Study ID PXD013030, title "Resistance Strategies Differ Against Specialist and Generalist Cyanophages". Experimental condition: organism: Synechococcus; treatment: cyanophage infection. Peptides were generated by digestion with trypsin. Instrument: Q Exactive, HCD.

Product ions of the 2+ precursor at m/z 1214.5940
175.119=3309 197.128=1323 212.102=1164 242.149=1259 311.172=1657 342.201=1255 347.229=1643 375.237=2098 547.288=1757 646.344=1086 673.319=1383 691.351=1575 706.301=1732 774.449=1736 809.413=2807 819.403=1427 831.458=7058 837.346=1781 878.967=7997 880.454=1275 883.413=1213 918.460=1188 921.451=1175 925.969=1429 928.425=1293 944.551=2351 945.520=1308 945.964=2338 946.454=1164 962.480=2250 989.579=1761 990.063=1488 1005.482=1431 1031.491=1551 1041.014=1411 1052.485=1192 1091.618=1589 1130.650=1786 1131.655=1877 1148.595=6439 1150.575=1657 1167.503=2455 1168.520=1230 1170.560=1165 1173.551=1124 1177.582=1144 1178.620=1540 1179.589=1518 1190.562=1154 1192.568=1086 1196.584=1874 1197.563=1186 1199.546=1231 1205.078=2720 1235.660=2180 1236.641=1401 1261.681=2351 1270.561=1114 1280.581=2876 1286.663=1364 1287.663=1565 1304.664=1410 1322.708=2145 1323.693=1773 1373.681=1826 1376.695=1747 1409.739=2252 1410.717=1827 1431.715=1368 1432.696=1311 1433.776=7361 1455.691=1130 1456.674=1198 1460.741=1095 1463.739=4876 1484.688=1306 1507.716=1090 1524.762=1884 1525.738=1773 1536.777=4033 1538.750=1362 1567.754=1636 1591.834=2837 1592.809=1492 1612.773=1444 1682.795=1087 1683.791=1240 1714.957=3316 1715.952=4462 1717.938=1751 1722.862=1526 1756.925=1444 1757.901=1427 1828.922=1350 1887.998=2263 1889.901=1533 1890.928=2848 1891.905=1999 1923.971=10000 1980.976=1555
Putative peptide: AFETEQMKSDLPEIYVGDTVR
Match confidence: confident, 99%
Alternative assignments: none found
Modifications: none | Elemental formula: C106H166N26O37S | Calculated mass: 2427.1628 Da | Matched intensity: 23% | Backbone bonds with an ion: 13 of 20 | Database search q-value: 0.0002 | Observed mass: 2427.173 Da | Residues the ladder does not order: A1-E3, T4-E5, P12-I14, G17-D18, T19-V20
Interpreted peaks: 1148.595: y10, 1463.739: y13, 175.119: y1, 1280.581: b11, 1591.834: y14, 809.413: y7, 1167.503: b10, 1261.681: y11, 375.237: y3, 837.346: b7, 547.288: y5, 1376.695: y12, 706.301: b6, 1722.862: y15, 925.969: y16 2+, 1041.014: y18 2+, 883.413: b15-NH3 2+, 1052.485: b9, 1170.560: y20-NH3 2+, 646.344: y6